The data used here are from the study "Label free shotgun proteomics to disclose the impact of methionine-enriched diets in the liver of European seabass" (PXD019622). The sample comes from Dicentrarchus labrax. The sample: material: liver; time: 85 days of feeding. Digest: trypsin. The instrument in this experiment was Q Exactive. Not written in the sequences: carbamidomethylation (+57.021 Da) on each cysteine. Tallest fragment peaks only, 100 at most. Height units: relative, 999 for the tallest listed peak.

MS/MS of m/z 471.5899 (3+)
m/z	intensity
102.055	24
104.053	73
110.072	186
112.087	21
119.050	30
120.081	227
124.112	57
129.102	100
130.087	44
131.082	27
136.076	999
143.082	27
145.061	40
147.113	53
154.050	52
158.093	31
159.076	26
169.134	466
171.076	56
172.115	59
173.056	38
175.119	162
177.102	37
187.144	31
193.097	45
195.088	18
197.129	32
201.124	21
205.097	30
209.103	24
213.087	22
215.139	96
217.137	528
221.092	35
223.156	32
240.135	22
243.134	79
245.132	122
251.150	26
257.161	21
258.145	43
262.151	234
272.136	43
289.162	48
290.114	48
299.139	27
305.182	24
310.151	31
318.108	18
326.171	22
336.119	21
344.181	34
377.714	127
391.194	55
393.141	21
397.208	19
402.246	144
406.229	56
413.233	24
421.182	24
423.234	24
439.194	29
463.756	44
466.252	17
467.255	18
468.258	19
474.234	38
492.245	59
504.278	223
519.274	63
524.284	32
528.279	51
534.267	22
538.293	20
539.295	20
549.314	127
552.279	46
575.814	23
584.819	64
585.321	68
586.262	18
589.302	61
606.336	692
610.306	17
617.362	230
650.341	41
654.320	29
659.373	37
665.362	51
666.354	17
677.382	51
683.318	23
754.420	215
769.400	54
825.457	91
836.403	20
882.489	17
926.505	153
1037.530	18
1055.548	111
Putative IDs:
1. IMIETAHIIESR	confident, 99%
Mods: none
Chemical formula: C61H105N17O19S
Monoisotopic mass: 1411.7493 Da
Bond coverage: 11 of 11
Assigned peaks:
a2	217.137
y2	262.151
y5	617.362
y4	504.278
y6	754.420
imm(H)	110.072
y1	175.119
y8	926.505
y6²⁺	377.714
b2	245.132
y9	1055.548
y7	825.457
imm(M)	104.053
y10²⁺+i	585.321
y10²⁺	584.819
y9-H2O²⁺	519.274
y3	391.194
y9²⁺	528.279
y8²⁺	463.756
y11²⁺	650.341
int IET	344.181
y1-NH3	158.093
int TAH	310.151
int ETAH	439.194
imm(E)	102.055
y7²⁺	413.233
int TAHI	423.234
y10-H2O²⁺	575.814
int IET-H2O	326.171
imm(R-NH3)	112.087
y9-H2O	1037.530